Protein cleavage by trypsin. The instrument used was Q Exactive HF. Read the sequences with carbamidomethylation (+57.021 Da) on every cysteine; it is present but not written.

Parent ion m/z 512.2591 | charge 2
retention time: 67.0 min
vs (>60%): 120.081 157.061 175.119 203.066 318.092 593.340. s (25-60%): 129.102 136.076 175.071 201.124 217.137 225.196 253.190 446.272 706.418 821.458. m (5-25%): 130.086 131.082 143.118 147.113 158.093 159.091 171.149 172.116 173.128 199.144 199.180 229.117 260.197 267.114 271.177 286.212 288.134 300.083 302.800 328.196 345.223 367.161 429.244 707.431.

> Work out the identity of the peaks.
175.119 y1 +R; 345.223 y3 +GI; 446.272 y4 +T; 593.340 y5 +F; 706.418 y6 +L; 821.458 y7 +D; 203.066 b2 +SD; 318.092 b3 +D; 158.093 y1-NH3; 271.177 y2-NH3; 328.196 y3-NH3; 429.244 y4-NH3; 300.083 b3-H2O; 175.071 a2; 201.124 internal-DL-CO; 229.117 internal-DL; 120.081 F immonium

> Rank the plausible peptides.
SDDLFTGIR (0.99)

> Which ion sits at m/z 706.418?
The signal at m/z 706.418 is annotated y6: the last 6 residues (LFTGIR), charge 1+.